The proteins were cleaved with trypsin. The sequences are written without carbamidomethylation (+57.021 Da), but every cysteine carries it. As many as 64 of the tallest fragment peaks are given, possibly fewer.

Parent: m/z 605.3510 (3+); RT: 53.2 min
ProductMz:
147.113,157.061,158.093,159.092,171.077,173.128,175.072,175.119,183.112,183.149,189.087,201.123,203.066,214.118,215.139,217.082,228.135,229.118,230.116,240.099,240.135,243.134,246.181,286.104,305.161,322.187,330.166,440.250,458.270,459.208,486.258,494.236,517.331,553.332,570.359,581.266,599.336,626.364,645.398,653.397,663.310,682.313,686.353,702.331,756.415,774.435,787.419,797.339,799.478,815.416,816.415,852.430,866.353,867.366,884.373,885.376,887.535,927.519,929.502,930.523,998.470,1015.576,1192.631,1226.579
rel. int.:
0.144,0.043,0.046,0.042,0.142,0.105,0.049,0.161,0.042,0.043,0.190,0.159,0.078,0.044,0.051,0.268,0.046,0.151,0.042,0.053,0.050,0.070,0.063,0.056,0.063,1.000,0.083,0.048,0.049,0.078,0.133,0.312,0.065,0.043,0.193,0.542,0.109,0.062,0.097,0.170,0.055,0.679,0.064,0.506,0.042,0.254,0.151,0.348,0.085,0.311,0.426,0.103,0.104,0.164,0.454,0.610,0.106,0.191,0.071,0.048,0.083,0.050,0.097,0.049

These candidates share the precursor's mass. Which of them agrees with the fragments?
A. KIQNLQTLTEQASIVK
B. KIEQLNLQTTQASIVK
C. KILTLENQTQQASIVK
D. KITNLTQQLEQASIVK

D
Counting the matched b and y ions gives 5 for A, 4 for B, 4 for C and 10 for D.

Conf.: 99%
Labelled peaks: 147.113: y1 | 246.181: y2 | 517.331: y5 | 645.398: y6 | 774.435: y7 | 887.535: y8 | 1015.576: y9 | 570.359: b5 | 799.478: b7 | 927.519: b8 | 215.139: y4-NH3^2 | 756.415: y7-H2O | 440.250: b4-NH3 | 553.332: b5-NH3 | 653.397: b6-H2O | 599.336: p-H2O^3